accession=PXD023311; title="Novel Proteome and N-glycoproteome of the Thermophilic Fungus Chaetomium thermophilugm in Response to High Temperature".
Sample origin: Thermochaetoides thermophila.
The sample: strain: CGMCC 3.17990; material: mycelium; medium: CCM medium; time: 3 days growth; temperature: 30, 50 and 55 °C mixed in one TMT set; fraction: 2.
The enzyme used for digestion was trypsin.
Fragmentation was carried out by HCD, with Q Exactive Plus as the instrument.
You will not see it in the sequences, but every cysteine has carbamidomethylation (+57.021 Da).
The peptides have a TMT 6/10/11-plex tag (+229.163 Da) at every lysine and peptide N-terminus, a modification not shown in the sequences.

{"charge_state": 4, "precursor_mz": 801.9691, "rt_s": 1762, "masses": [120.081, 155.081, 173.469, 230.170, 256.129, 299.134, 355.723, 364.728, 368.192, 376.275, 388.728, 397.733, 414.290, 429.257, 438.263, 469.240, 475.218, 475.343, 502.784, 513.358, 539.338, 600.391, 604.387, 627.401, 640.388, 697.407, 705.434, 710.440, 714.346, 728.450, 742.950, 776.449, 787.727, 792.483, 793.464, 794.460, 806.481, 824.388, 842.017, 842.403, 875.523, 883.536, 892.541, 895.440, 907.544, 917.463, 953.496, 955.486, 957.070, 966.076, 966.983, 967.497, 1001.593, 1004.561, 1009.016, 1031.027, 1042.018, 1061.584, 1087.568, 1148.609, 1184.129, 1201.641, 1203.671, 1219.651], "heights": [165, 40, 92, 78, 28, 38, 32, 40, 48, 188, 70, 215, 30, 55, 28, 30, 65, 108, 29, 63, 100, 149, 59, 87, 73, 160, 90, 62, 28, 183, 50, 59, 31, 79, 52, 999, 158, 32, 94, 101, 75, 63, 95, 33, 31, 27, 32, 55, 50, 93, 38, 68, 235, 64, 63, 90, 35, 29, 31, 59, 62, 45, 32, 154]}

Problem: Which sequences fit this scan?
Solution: IETGVLKPGMVVTFAPSNVTTEVK [99%]

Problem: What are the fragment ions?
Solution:
y1: 376.28
y2: 475.34
y3: 604.39
y4: 705.43
y5: 806.48
y9: 1203.67
b7(2+): 600.39
b10(2+): 742.95
b11(2+): 792.48
b12(2+): 842.02
b13(2+): 892.54
b14(2+): 966.08
b15(2+): 1001.59
b13-H2O(2+): 883.54
b14-H2O(2+): 957.07
int. APS: 256.13
int. PSN: 299.13
immonium F: 120.08
cleaved tag: 230.17

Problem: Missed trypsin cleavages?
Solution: No.